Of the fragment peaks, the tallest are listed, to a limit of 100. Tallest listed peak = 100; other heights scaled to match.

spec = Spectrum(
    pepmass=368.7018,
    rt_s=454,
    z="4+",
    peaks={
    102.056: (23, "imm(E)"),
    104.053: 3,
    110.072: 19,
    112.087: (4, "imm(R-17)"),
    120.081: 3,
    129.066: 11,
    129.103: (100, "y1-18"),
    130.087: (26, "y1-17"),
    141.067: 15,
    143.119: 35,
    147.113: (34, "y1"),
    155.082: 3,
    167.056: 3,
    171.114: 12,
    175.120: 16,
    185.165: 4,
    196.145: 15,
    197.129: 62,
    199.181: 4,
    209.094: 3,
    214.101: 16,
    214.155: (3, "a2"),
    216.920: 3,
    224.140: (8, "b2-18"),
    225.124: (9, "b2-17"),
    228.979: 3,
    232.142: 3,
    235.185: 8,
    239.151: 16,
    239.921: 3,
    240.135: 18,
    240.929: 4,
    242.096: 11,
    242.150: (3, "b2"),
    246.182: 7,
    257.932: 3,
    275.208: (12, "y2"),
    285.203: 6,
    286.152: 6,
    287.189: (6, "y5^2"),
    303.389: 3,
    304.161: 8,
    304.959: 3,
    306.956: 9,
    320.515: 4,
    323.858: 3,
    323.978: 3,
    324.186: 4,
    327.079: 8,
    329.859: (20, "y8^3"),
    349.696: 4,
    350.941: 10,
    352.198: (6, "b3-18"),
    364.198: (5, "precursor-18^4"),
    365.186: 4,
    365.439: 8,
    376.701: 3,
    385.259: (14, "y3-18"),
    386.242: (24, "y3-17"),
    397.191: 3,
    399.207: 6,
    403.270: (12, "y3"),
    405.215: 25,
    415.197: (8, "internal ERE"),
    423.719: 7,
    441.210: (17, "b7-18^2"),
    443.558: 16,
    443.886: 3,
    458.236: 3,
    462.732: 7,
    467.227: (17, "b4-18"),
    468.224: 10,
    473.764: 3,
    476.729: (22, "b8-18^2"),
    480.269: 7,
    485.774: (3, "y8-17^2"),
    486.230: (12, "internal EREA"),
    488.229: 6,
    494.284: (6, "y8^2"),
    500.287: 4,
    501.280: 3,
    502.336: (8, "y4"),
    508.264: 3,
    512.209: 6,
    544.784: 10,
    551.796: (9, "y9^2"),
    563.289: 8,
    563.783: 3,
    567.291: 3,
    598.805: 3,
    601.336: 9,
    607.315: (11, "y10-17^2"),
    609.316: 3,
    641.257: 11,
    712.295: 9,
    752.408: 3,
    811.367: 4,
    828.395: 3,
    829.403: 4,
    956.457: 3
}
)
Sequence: QLQDEREAVQKK [0.99]
Chemical formula: C61H106N20O22 | Theoretical neutral mass: 1470.7791 Da | Intensity explained: 42% | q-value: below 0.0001 | From protein: Isoform 2 of Spectrin beta chain, non-erythrocytic 1 (SPTBN1, Q01082-3) | Residues: 34-45 | Taxon: Homo sapiens | Order not fixed by the main ion series: Q1-L2, E5-E7

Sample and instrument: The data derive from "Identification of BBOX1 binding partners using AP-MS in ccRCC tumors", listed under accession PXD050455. Sampled organism(s): Homo sapiens. Conditions of this sample: material: cell-derived xenograft tumor; extract: HA-agarose immunoprecipitate, tryptic digest. The peptides come from proteins digested with trypsin. MS/MS on Q Exactive HF, fragmentation by HCD.